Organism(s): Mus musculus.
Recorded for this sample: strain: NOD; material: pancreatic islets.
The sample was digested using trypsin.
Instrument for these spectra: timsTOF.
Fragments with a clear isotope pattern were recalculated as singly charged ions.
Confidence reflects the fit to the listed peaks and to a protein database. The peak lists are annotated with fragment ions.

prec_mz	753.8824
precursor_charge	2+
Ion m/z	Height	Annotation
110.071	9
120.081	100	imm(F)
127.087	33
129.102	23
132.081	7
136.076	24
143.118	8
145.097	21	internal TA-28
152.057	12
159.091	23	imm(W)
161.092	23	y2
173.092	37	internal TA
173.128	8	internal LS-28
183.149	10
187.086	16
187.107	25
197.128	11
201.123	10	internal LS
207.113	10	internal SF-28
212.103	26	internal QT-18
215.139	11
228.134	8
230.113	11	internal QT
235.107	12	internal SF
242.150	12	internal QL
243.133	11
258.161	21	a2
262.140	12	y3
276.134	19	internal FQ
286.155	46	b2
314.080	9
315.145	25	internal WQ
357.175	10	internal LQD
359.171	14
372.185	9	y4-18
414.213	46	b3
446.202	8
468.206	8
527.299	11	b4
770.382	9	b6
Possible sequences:
  VWQLQDLSFQTAA (99%)
Modifications: none
Formula: C69H103N17O21
Matched intensity: 67%
Bonds covered: 6 of 12
Source protein: UDP-glucose:glycoprotein glucosyltransferase 1 (Uggt1, Q6P5E4)
Residues: 320-332
Species: Mus musculus
Order taken from the database: V1-W2, Q5-D6, L7-Q10